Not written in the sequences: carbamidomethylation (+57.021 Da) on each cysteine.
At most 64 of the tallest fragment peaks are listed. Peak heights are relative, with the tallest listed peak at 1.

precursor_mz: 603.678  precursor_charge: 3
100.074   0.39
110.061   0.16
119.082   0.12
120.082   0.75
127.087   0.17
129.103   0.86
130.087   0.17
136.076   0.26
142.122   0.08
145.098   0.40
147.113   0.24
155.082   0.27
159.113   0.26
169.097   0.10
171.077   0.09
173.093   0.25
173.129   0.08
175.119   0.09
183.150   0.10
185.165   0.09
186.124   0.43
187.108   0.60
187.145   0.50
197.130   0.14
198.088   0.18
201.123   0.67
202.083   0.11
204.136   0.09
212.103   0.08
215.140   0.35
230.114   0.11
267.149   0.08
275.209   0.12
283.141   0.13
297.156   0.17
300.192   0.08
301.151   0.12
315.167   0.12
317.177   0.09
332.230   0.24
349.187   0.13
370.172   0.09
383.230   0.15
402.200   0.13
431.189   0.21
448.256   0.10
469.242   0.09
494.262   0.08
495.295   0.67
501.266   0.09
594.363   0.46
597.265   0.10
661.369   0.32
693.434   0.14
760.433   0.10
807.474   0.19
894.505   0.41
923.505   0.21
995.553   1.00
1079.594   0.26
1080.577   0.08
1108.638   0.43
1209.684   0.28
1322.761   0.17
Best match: ATQSVLTITSNVVYGKK
Conf.: 99%
Next best: nothing close
Mods: none | Observed mass: 1808.012 Da
Assigned peaks: 129.103 = y1-H2O | 130.087 = y1-NH3 | 136.076 = immonium Y | 145.098 = a2 | 147.113 = y1 | 155.082 = b2-H2O | 159.113 = internal SV-CO | 169.097 = internal SV-H2O | 173.093 = b2 | 187.108 = internal SV | 187.145 = internal LT-CO | 197.130 = internal LT-H2O | 202.083 = internal SN | 212.103 = internal TQ-H2O | 215.140 = internal LT | 230.114 = internal TQ | 275.209 = y2 | 283.141 = b3-H2O | 297.156 = internal QSV-H2O | 300.192 = internal SVL | 301.151 = b3 | 315.167 = internal QSV | 332.230 = y3 | 349.187 = internal YGK | 370.172 = b4-H2O | 402.200 = internal TSNV | 469.242 = b5-H2O | 495.295 = y4 | 594.363 = y5 | 693.434 = y6 | 807.474 = y7 | 894.505 = y8 | 995.553 = y9 | 1108.638 = y10 | 1209.684 = y11 | 1322.761 = y12
Likely interfering peptide: KGVYVPEFLR, 2+, precursor 604.35. Ions: 175.119 = y1 | 186.124 = b2 | 448.256 = b4 | 661.369 = y5 | 760.433 = y6 | 923.505 = y7 | 1079.594 = y9

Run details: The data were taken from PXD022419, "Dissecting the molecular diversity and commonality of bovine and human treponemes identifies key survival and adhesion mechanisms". The peptides come from proteins digested with trypsin. Which instrument? Q Exactive.